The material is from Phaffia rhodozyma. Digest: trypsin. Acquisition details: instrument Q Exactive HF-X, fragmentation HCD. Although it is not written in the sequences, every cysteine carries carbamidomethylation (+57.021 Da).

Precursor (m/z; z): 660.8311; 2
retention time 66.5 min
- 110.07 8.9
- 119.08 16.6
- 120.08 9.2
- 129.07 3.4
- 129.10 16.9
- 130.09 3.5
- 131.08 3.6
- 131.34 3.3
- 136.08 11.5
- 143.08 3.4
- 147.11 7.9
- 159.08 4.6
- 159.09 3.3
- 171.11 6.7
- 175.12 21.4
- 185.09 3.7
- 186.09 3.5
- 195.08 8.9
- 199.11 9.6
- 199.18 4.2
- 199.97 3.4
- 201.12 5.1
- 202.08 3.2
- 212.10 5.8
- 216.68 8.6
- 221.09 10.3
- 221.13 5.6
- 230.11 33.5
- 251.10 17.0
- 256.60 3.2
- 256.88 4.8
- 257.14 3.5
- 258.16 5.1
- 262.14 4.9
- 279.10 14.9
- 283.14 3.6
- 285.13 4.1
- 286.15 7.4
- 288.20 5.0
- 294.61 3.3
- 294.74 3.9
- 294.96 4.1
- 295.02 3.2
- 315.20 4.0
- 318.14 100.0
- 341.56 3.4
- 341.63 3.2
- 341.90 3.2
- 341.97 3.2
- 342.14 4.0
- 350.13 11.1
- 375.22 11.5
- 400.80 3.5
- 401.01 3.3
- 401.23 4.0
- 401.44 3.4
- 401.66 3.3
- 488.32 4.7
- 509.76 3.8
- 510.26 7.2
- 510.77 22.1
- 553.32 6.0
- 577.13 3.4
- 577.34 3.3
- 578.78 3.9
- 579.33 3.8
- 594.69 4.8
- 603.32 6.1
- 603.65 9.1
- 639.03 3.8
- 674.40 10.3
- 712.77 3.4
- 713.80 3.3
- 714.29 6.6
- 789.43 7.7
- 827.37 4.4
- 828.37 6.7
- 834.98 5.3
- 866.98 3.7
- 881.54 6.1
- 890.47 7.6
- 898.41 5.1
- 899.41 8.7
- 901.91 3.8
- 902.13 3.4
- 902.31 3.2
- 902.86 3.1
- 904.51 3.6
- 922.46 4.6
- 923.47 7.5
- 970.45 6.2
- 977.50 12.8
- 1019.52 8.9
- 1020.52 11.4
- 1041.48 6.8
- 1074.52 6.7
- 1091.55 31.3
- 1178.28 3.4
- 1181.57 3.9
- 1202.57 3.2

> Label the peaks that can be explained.
175.12 (y(1)+ +R), 288.20 (y(2)+ +I), 488.32 (y(4)+ +SI), 674.40 (y(5)+ +W), 789.43 (y(6)+ +D), 890.47 (y(7)+ +T), 977.50 (y(8)+ +S), 1091.55 (y(9)+ +N), 230.11 (b(2)+ +TQ), 1074.52 (y(9)-NH3+), 1202.57 (y(10)-NH3+), 212.10 (b(2)-H2O+), 159.09 (Imm-W)

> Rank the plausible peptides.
{"TQNSTDWSIIR": "99%"}

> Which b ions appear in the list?
b2.